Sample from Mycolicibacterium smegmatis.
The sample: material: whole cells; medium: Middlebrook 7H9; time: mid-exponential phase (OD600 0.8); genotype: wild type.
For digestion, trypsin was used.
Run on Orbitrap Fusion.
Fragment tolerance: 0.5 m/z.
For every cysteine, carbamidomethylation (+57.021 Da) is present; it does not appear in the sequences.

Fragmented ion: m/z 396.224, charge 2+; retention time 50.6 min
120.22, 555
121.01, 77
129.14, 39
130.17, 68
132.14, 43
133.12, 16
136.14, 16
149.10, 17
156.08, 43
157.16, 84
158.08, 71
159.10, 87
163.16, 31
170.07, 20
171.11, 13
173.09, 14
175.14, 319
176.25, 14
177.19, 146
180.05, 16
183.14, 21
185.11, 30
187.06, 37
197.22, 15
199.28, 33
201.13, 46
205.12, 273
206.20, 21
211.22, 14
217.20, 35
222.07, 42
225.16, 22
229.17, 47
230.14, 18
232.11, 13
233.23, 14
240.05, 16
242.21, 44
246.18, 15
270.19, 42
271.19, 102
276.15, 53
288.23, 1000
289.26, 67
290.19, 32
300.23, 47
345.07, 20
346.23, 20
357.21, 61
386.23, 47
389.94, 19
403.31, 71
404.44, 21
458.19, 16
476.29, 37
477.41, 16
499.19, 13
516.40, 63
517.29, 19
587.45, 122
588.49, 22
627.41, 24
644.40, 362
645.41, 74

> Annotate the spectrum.
175.14 [y1] | 288.23 [y2] | 403.31 [y3] | 516.40 [y4] | 587.45 [y5] | 644.40 [y6] | 205.12 [b2] | 276.15 [b3] | 157.16 [y1-H2O] | 270.19 [y2-H2O] | 271.19 [y2-NH3] | 386.23 [y3-NH3] | 627.41 [y6-NH3] | 187.06 [b2-H2O] | 177.19 [a2] | 476.29 [a5] | 404.44 [y3 isotope] | 517.29 [y4 isotope] | 588.49 [y5 isotope] | 645.41 [y6 isotope]

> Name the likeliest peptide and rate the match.
FGALDLR
Assignment confidence: 0.99